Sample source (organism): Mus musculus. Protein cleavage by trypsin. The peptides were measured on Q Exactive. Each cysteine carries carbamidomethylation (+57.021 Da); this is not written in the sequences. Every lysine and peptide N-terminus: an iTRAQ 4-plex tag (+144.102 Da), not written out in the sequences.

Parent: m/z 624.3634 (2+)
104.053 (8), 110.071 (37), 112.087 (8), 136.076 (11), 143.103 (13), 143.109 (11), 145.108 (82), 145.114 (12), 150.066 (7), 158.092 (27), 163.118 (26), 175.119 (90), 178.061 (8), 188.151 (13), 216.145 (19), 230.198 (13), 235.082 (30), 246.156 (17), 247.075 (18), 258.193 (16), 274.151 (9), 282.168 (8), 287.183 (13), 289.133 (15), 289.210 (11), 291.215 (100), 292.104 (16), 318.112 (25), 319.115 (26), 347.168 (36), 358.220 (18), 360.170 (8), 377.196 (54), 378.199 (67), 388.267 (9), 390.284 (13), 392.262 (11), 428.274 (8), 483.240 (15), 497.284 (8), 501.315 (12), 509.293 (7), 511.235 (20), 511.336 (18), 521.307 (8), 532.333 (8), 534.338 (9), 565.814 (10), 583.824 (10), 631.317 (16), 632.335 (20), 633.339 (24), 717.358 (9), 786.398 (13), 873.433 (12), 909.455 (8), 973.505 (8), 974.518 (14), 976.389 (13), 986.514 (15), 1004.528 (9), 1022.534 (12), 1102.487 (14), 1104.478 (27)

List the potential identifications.
AAASEGVQVK (confident)

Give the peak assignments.
ion	m/z
y1	291.215
y2	390.284
b1	216.145
b2	287.183
b3	358.220
b6	631.317
y3-NH3	501.315
a1	188.151
tag ion	145.108

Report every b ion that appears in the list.
b1, b2, b3 and b6.

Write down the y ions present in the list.
y1 and y2.

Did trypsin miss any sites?
No, none.

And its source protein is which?
Methyl-CpG-binding protein 2 (Mecp2, Q9Z2D6), residues 201 to 210.